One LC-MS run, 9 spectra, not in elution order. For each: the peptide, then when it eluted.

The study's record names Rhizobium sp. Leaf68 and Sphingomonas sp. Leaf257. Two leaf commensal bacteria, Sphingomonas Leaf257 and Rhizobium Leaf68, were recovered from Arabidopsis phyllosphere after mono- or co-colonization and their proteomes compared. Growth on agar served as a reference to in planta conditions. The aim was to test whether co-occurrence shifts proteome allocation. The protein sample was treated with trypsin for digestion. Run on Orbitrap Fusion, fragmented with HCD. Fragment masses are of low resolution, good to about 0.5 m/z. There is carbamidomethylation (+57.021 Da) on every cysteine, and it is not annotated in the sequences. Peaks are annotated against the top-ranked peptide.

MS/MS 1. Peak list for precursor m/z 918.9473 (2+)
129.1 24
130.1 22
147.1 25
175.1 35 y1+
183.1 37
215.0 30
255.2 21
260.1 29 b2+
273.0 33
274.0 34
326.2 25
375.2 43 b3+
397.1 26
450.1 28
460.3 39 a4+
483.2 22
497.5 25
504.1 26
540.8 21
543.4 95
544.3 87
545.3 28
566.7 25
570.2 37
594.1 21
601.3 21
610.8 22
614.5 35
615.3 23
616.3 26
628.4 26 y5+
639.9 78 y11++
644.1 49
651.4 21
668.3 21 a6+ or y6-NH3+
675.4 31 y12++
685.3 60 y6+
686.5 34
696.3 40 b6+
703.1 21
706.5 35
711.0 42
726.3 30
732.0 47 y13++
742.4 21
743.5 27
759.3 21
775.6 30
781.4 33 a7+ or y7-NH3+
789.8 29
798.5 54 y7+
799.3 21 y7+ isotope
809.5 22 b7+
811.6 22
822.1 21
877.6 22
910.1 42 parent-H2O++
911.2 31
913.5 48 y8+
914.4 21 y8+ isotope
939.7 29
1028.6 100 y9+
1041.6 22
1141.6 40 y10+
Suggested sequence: VCDLAHLDDLGPQLDR
Estimated confidence: 0.99
Competing matches: none found
tR = 70.7 min

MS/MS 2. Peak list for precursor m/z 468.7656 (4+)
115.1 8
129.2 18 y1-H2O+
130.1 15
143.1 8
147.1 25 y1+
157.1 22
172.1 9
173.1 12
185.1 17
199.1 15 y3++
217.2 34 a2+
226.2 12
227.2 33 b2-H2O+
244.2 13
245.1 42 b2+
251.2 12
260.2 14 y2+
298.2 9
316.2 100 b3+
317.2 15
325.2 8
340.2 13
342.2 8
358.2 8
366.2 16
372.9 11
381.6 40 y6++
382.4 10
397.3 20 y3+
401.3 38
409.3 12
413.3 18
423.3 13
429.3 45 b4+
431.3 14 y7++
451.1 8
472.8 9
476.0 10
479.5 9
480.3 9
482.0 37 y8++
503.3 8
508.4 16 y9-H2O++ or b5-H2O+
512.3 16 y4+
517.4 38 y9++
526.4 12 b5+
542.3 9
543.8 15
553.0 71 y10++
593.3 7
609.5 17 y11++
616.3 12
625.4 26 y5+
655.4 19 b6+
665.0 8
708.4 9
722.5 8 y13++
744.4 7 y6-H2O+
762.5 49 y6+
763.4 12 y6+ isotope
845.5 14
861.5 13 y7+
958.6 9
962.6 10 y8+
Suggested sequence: MLAIPEIAATVHLDHIK
Estimated confidence: 0.99
Competing matches: none found
tR = 91.5 min

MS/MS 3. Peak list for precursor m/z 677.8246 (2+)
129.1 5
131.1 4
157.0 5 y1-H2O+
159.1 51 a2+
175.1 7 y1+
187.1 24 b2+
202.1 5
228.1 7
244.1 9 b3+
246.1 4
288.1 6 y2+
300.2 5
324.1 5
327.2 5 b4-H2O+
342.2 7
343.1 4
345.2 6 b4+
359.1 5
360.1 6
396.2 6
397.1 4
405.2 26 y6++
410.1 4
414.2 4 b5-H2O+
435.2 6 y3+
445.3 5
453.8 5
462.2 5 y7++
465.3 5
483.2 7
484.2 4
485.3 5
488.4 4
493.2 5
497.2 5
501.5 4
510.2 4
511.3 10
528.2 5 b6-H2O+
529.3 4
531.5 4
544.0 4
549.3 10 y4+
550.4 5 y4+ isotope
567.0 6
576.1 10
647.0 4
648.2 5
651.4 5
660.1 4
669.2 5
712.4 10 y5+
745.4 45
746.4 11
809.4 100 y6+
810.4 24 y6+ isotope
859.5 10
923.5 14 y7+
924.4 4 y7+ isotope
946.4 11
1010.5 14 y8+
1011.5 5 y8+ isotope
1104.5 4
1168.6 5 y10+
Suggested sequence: SVGTSNPYNM(ox)IR
Estimated confidence: 0.99
Competing matches: none found
tR = 34.4 min

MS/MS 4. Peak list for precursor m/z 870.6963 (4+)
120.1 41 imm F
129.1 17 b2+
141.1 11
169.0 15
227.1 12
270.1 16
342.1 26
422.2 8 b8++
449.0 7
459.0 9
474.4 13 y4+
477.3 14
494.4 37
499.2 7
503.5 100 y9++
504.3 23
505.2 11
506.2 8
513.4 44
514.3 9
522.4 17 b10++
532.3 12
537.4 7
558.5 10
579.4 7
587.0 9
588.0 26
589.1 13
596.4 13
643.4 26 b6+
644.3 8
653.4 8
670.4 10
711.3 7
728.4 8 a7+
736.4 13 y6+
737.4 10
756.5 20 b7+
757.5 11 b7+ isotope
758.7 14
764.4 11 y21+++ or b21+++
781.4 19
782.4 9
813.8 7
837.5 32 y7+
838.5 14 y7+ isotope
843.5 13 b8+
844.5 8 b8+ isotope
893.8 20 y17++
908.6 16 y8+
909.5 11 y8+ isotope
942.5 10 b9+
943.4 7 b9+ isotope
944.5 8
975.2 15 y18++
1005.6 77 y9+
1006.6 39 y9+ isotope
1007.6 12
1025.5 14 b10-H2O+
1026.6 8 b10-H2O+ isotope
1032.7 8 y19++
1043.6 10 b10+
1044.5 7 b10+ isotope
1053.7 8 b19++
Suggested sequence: AGEEKQISVTFPEDYPAKDLAGQPATFDLTIK
Estimated confidence: 0.99
Competing matches: none found
tR = 90.1 min

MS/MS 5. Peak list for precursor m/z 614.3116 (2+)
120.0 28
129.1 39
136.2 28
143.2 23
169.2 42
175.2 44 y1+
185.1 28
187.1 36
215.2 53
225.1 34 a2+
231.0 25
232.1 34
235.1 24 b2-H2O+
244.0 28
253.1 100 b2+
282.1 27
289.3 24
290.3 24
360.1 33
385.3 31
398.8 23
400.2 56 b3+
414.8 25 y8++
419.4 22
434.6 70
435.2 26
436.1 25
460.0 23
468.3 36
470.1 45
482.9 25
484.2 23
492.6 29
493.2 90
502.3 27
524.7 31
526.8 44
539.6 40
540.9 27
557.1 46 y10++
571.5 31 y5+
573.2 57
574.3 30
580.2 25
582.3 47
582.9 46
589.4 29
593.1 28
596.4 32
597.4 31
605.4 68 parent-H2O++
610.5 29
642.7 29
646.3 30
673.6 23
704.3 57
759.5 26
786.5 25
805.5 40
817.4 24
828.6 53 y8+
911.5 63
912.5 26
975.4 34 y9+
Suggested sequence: DHM(ox)ADALAVLR
Estimated confidence: 0.99
Competing matches: none found
tR = 50.8 min

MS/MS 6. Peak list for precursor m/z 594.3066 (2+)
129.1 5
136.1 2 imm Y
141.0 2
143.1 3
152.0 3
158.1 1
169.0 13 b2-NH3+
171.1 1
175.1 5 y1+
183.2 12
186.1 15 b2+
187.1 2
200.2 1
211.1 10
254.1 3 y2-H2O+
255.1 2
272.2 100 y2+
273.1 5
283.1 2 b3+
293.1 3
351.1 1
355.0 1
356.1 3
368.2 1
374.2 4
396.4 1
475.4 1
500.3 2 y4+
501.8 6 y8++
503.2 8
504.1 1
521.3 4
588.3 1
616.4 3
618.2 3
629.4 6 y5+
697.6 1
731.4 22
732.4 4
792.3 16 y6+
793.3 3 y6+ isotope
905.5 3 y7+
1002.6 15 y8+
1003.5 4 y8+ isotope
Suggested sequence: GQPLYEIDPR
Estimated confidence: 0.99
Competing matches: none found
tR = 51.7 min

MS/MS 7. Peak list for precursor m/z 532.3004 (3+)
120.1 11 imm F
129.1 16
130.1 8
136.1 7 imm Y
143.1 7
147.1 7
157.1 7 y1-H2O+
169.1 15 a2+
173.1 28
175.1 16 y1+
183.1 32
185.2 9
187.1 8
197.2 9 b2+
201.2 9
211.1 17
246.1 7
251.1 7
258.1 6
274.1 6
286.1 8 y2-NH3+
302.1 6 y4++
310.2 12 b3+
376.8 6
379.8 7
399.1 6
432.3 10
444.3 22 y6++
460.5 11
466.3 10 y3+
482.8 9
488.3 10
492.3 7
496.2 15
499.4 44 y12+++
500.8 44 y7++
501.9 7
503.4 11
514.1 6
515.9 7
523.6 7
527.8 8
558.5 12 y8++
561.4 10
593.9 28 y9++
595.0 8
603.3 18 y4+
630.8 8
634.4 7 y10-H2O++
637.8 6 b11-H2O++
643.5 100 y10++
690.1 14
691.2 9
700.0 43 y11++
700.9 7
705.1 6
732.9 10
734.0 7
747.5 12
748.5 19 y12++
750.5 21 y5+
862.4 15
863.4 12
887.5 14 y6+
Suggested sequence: VPIVADIHFHYKR
Estimated confidence: 0.99
Competing matches: none found
tR = 54.1 min

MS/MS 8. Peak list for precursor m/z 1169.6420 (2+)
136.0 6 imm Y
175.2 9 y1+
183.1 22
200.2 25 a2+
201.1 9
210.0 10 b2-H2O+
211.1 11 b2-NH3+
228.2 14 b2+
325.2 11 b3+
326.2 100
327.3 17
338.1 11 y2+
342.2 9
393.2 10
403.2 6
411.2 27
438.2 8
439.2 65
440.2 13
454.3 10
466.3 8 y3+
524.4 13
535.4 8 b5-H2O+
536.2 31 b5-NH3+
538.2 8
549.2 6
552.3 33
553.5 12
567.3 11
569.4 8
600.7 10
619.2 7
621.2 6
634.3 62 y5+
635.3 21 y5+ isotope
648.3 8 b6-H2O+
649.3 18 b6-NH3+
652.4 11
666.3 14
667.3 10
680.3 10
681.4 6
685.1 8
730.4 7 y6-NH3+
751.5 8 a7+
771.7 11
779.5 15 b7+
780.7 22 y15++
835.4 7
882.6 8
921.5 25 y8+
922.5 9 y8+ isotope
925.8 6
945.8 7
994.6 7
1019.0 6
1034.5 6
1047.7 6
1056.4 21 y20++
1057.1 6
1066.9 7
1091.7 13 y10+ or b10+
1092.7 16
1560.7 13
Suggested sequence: QVPIDILPTNGVAVSSLPAQYR
Estimated confidence: 0.99
Competing matches: none found
tR = 96.6 min

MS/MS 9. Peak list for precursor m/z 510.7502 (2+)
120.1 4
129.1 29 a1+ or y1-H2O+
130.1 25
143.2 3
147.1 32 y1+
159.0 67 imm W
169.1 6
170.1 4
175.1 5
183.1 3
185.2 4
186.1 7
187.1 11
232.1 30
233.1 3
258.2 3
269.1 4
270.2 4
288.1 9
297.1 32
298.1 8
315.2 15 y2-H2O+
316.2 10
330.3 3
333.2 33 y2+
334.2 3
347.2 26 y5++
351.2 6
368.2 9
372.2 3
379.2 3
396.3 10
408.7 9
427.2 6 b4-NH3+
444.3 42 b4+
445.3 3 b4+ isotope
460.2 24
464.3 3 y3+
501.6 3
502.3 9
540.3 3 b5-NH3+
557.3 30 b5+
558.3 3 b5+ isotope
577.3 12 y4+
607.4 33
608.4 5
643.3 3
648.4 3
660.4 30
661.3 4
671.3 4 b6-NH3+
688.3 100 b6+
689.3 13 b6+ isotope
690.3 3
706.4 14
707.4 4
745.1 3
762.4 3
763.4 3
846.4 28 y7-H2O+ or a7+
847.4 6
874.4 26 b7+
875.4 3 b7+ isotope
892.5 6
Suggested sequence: RDGDLMWK
Estimated confidence: 0.99
Competing matches: none found
tR = 37.4 min